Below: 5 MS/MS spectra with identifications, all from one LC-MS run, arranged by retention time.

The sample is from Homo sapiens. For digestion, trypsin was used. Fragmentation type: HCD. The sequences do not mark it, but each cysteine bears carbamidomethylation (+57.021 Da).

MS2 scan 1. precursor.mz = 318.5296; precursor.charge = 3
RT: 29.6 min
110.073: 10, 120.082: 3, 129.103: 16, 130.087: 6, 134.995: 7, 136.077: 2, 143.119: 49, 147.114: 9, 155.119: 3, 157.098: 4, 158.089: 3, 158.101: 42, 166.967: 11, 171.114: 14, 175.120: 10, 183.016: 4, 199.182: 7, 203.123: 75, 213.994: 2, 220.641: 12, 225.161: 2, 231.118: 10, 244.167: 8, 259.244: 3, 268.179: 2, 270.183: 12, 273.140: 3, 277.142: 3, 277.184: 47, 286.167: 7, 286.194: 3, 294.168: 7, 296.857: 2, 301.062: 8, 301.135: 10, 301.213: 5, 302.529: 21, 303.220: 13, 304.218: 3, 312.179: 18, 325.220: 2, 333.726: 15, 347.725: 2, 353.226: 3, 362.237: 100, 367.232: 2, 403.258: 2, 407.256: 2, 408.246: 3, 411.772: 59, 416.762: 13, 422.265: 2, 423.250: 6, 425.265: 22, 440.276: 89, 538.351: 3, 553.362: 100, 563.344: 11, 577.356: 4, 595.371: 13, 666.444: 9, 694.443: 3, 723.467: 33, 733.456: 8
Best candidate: MVGIIHRK
Match confidence: near certain
Identified fragments:
110.073: 10 immonium H, 120.082: 3 none, 129.103: 16 y1-H2O, 130.087: 6 y1-NH3, 134.995: 7 none, 136.077: 2 none, 143.119: 49 internal-GI-CO, 147.114: 9 y1, 155.119: 3 none, 157.098: 4 internal-VG, 158.089: 3 none, 158.101: 42 none, 166.967: 11 none, 171.114: 14 internal-GI, 175.120: 10 none, 183.016: 4 none, 199.182: 7 none, 203.123: 75 a2, 213.994: 2 none, 220.641: 12 y3 2+, 225.161: 2 none, 231.118: 10 b2, 244.167: 8 none, 259.244: 3 none, 268.179: 2 none, 270.183: 12 internal-VGI, 273.140: 3 none, 277.142: 3 none, 277.184: 47 y4 2+, 286.167: 7 none, 286.194: 3 none, 294.168: 7 internal-HR, 296.857: 2 none, 301.062: 8 none, 301.135: 10 none, 301.213: 5 none, 302.529: 21 none, 303.220: 13 none, 304.218: 3 none, 312.179: 18 none, 325.220: 2 none, 333.726: 15 y5 2+, 347.725: 2 none, 353.226: 3 none, 362.237: 100 y6 2+, 367.232: 2 none, 403.258: 2 y7-NH3 2+, 407.256: 2 internal-IHR, 408.246: 3 none, 411.772: 59 y7 2+, 416.762: 13 none, 422.265: 2 y3-H2O, 423.250: 6 y3-NH3, 425.265: 22 none, 440.276: 89 y3, 538.351: 3 none, 553.362: 100 y4, 563.344: 11 none, 577.356: 4 none, 595.371: 13 none, 666.444: 9 y5, 694.443: 3 none, 723.467: 33 y6, 733.456: 8 none

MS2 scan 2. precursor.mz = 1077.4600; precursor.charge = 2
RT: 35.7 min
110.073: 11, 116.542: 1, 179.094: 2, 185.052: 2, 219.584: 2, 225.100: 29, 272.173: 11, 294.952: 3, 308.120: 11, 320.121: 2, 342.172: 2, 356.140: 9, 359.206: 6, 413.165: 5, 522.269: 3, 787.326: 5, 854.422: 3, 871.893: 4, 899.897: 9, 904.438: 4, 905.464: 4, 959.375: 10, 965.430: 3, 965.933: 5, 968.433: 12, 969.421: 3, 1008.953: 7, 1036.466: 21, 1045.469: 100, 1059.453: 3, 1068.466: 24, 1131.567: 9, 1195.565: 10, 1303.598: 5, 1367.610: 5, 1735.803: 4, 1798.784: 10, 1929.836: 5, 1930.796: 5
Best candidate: HSMGPGGYGDNLGGGQM[+15.9949]YSPR
Match confidence: very likely
Identified fragments:
110.073: 11 immonium H, 116.542: 1 none, 179.094: 2 none, 185.052: 2 none, 219.584: 2 none, 225.100: 29 b2, 272.173: 11 y2, 294.952: 3 none, 308.120: 11 none, 320.121: 2 none, 342.172: 2 none, 356.140: 9 b3, 359.206: 6 y3, 413.165: 5 b4, 522.269: 3 y4, 787.326: 5 b8, 854.422: 3 none, 871.893: 4 none, 899.897: 9 y18 2+, 904.438: 4 y9-CH4SO, 905.464: 4 none, 959.375: 10 b10, 965.430: 3 y19 2+, 965.933: 5 y19 2+ 13C, 968.433: 12 y9, 969.421: 3 none, 1008.953: 7 none, 1036.466: 21 none, 1045.469: 100 p-CH4SO 2+, 1059.453: 3 none, 1068.466: 24 p-H2O 2+, 1131.567: 9 y11-CH4SO, 1195.565: 10 y11, 1303.598: 5 none, 1367.610: 5 y13, 1735.803: 4 none, 1798.784: 10 y18, 1929.836: 5 y19, 1930.796: 5 none

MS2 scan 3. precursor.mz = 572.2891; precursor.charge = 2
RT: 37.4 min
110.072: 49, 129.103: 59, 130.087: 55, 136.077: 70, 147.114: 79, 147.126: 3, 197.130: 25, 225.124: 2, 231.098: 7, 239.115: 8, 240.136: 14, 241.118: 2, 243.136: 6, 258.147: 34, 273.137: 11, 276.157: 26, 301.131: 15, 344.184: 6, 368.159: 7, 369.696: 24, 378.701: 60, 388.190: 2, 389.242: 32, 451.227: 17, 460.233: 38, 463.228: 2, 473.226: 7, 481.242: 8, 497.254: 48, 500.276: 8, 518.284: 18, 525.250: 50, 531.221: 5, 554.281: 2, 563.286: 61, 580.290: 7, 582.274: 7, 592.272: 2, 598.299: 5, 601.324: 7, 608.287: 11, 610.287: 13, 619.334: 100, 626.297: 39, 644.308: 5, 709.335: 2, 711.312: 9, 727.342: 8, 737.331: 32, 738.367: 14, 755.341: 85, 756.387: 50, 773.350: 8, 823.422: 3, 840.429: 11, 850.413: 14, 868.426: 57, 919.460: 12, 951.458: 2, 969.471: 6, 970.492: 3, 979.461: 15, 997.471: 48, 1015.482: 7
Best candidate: [-17.0265]-QIYHTELEK
Match confidence: near certain
Identified fragments:
110.072: 49 immonium H, 129.103: 59 y1-H2O, 130.087: 55 y1-NH3, 136.077: 70 immonium Y, 147.114: 79 y1, 147.126: 3 none, 197.130: 25 a2, 225.124: 2 b2, 231.098: 7 internal-TE, 239.115: 8 internal-HT, 240.136: 14 none, 241.118: 2 none, 243.136: 6 internal-EL, 258.147: 34 y2-H2O, 273.137: 11 internal-YH-CO, 276.157: 26 y2, 301.131: 15 internal-YH, 344.184: 6 internal-TEL, 368.159: 7 internal-HTE, 369.696: 24 y6-H2O 2+, 378.701: 60 y6 2+, 388.190: 2 b3, 389.242: 32 y3, 451.227: 17 y7-H2O 2+, 460.233: 38 y7 2+, 463.228: 2 none, 473.226: 7 internal-TELE, 481.242: 8 internal-HTEL, 497.254: 48 a4, 500.276: 8 y4-H2O, 518.284: 18 y4, 525.250: 50 b4, 531.221: 5 internal-YHTE, 554.281: 2 none, 563.286: 61 p-H2O 2+, 580.290: 7 none, 582.274: 7 none, 592.272: 2 none, 598.299: 5 a5, 601.324: 7 y5-H2O, 608.287: 11 b5-H2O, 610.287: 13 none, 619.334: 100 y5, 626.297: 39 b5, 644.308: 5 none, 709.335: 2 none, 711.312: 9 none, 727.342: 8 a6, 737.331: 32 b6-H2O, 738.367: 14 none, 755.341: 85 b6, 756.387: 50 y6, 773.350: 8 none, 823.422: 3 none, 840.429: 11 a7, 850.413: 14 b7-H2O, 868.426: 57 b7, 919.460: 12 y7, 951.458: 2 none, 969.471: 6 a8, 970.492: 3 none, 979.461: 15 b8-H2O, 997.471: 48 b8, 1015.482: 7 none

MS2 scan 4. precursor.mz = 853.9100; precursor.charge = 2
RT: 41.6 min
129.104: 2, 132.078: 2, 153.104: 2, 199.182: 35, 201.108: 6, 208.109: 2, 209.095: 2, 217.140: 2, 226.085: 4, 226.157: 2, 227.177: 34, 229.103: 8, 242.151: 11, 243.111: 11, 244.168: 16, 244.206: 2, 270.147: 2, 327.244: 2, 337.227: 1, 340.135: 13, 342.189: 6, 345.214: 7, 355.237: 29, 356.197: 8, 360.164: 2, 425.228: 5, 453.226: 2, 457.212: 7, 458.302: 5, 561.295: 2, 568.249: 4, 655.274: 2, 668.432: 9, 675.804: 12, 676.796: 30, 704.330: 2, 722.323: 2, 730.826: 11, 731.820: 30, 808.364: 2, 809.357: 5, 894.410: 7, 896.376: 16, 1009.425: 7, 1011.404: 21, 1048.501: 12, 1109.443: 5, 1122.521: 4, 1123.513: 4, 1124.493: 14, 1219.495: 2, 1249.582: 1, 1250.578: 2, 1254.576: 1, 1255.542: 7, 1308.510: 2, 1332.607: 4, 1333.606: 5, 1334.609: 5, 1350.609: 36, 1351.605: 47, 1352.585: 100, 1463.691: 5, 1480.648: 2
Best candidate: ILQPMLDSSCSETPK as its M+1 isotope
Match confidence: very likely
Identified fragments:
129.104: 2 y1-H2O, 132.078: 2 none, 153.104: 2 none, 199.182: 35 a2, 201.108: 6 none, 208.109: 2 none, 209.095: 2 none, 217.140: 2 none, 226.085: 4 none, 226.157: 2 y2-H2O, 227.177: 34 b2, 229.103: 8 none, 242.151: 11 none, 243.111: 11 none, 244.168: 16 y2, 244.206: 2 none, 270.147: 2 none, 327.244: 2 a3, 337.227: 1 b3-H2O, 340.135: 13 none, 342.189: 6 internal-PML, 345.214: 7 y3, 355.237: 29 b3, 356.197: 8 none, 360.164: 2 internal-MLD, 425.228: 5 none, 453.226: 2 none, 457.212: 7 none, 458.302: 5 none, 561.295: 2 y5, 568.249: 4 none, 655.274: 2 none, 668.432: 9 none, 675.804: 12 none, 676.796: 30 none, 704.330: 2 none, 722.323: 2 none, 730.826: 11 none, 731.820: 30 y13-NH3 2+, 808.364: 2 y7, 809.357: 5 none, 894.410: 7 none, 896.376: 16 none, 1009.425: 7 none, 1011.404: 21 none, 1048.501: 12 none, 1109.443: 5 none, 1122.521: 4 none, 1123.513: 4 y10, 1124.493: 14 none, 1219.495: 2 none, 1249.582: 1 none, 1250.578: 2 none, 1254.576: 1 none, 1255.542: 7 none, 1308.510: 2 none, 1332.607: 4 none, 1333.606: 5 y12-H2O, 1334.609: 5 y12-H2O 13C, 1350.609: 36 none, 1351.605: 47 y12, 1352.585: 100 none, 1463.691: 5 none, 1480.648: 2 none

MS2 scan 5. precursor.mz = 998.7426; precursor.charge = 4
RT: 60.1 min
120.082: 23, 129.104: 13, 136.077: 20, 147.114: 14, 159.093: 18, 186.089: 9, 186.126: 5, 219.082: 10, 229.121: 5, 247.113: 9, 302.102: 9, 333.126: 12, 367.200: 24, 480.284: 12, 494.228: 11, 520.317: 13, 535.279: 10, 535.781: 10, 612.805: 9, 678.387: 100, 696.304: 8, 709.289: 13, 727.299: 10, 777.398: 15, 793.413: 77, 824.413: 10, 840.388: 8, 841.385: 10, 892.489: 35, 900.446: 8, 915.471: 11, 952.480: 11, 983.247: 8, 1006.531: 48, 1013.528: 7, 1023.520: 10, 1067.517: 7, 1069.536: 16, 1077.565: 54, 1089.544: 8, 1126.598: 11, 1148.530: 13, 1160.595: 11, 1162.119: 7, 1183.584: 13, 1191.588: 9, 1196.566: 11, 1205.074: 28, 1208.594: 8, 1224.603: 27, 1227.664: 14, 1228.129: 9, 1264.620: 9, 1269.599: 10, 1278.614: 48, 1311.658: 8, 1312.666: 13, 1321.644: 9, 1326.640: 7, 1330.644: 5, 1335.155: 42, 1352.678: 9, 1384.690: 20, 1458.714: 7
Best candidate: EGDYYVLNGSKMWISSAEHAGLFLVM[+15.9949]ANVDPTIGYK
Match confidence: very likely
Identified fragments:
120.082: 23 immonium F, 129.104: 13 y1-H2O, 136.077: 20 immonium Y, 147.114: 14 y1, 159.093: 18 immonium W, 186.089: 9 internal-AN, 186.126: 5 none, 219.082: 10 internal-M[+15.9949]A, 229.121: 5 none, 247.113: 9 internal-VM[+15.9949], 302.102: 9 b3, 333.126: 12 internal-M[+15.9949]AN, 367.200: 24 y3, 480.284: 12 y4, 494.228: 11 none, 520.317: 13 none, 535.279: 10 none, 535.781: 10 none, 612.805: 9 y11 2+, 678.387: 100 y6, 696.304: 8 none, 709.289: 13 b6-H2O, 727.299: 10 b6, 777.398: 15 none, 793.413: 77 y7, 824.413: 10 none, 840.388: 8 b7, 841.385: 10 none, 892.489: 35 y8, 900.446: 8 none, 915.471: 11 none, 952.480: 11 none, 983.247: 8 none, 1006.531: 48 y9, 1013.528: 7 y28 3+, 1023.520: 10 none, 1067.517: 7 none, 1069.536: 16 none, 1077.565: 54 y10, 1089.544: 8 none, 1126.598: 11 none, 1148.530: 13 b21 2+, 1160.595: 11 none, 1162.119: 7 none, 1183.584: 13 none, 1191.588: 9 none, 1196.566: 11 b22-NH3 2+, 1205.074: 28 b22 2+, 1208.594: 8 none, 1224.603: 27 y11, 1227.664: 14 none, 1228.129: 9 none, 1264.620: 9 none, 1269.599: 10 b23-H2O 2+, 1278.614: 48 b23 2+, 1311.658: 8 none, 1312.666: 13 none, 1321.644: 9 none, 1326.640: 7 b24-NH3 2+, 1330.644: 5 none, 1335.155: 42 b24 2+, 1352.678: 9 none, 1384.690: 20 b25 2+, 1458.714: 7 none